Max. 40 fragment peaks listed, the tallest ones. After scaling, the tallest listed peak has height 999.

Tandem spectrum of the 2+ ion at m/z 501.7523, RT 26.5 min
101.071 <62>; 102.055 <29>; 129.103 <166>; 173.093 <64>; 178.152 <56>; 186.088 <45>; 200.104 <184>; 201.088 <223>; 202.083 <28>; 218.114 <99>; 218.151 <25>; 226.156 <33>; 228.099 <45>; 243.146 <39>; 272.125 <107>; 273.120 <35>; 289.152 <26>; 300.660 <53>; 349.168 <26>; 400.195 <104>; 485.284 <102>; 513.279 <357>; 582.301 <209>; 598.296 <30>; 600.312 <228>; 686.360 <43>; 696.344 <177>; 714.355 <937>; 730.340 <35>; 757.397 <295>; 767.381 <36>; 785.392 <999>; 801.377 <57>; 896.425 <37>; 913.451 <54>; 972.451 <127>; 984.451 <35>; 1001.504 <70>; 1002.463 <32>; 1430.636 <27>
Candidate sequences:
1) RENISNAQA (prob. 99%)
Mods: none
Theoretical neutral mass: 1001.4890 Da
Precursor error: +1.0 ppm
Bond coverage: 6 of 8
Protein's organism: Homo sapiens
Measured neutral mass: 1001.490 Da
Annotated peaks:
101.071: immonium Q
102.055: immonium E
186.088: NA internal
200.104: y2-H2O+
201.088: y2-NH3+
202.083: SN internal
218.114: y2+
272.125: y3-NH3+
273.120: SNA internal
289.152: y3+
300.660: b5++
349.168: b6-NH3++
400.195: b3+
485.284: a4+
513.279: b4+
582.301: b5-H2O+
600.312: b5+
686.360: a6+
696.344: b6-H2O+
714.355: b6+
757.397: a7+
767.381: b7-H2O+
785.392: b7+
896.425: b8-NH3+
913.451: b8+

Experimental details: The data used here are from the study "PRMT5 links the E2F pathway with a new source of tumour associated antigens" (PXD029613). Biological source: Homo sapiens. HLA class I complexes immunoprecipitated with W6/32 antibody, eluted with acetic acid, peptides separated on ProSwift RP-1S into two pooled fractions (even/odd), label-free, Orbitrap Fusion Lumos. Sample conditions: strain: HCT116; material: colon cancer cells. No protease was used to prepare these peptides. The measurements were made on Orbitrap Fusion Lumos.